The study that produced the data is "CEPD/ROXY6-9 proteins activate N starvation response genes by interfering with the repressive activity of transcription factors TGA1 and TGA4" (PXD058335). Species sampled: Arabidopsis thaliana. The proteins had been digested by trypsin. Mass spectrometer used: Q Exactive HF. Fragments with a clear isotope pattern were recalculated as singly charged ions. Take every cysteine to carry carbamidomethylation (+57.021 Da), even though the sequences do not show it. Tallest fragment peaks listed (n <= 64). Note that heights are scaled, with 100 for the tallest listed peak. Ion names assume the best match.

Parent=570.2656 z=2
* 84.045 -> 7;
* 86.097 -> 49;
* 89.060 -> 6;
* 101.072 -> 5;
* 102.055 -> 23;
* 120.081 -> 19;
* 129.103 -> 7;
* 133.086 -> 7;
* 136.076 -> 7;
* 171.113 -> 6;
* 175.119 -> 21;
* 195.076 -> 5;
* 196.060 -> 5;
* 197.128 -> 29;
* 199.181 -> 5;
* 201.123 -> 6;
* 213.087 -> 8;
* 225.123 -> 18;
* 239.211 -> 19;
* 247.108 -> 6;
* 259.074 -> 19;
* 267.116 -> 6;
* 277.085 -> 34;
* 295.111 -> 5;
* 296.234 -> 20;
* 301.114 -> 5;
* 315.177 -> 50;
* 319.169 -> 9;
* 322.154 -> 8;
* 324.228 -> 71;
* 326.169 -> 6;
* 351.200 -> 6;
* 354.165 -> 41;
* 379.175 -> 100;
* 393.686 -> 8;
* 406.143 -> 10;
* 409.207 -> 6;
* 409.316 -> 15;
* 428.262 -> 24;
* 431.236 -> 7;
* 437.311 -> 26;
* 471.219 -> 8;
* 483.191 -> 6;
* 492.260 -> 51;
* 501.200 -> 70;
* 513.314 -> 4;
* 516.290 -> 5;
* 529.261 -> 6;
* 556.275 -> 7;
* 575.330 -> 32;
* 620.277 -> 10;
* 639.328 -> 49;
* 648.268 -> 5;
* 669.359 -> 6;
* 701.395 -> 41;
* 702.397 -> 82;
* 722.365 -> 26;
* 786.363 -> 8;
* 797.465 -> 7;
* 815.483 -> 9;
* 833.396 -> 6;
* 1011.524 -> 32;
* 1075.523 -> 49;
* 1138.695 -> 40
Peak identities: 175.119: y1; 322.154: y2; 379.175: y3; 492.260: y4; 639.328: y5; 786.363: y6; 393.686: y6++; 225.123: b2; 354.165: b3; 501.200: b4; 648.268: b5; 315.177: y3-CH4SO; 428.262: y4-CH4SO; 575.330: y5-CH4SO; 722.365: y6-CH4SO; 483.191: b4-H2O; 84.045: a1; 197.128: a2; 326.169: a3; 620.277: a5; 86.097: Imm-L/I; 101.072: Imm-Q; 102.055: Imm-E; 120.081: Imm-F
Call: (-17.03)-QLEM(+15.99)FLGM(+15.99)R [99%]
Modified residues: cyclisation to pyroglutamate on the N-terminus, oxidation on M4 and oxidation on M8; Elemental formula: C49H78N12O15S2; Bond coverage: 7 of 8; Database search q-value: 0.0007; Measured neutral mass: 1138.517 Da; Residues whose order the peaks leave open: Q1-L2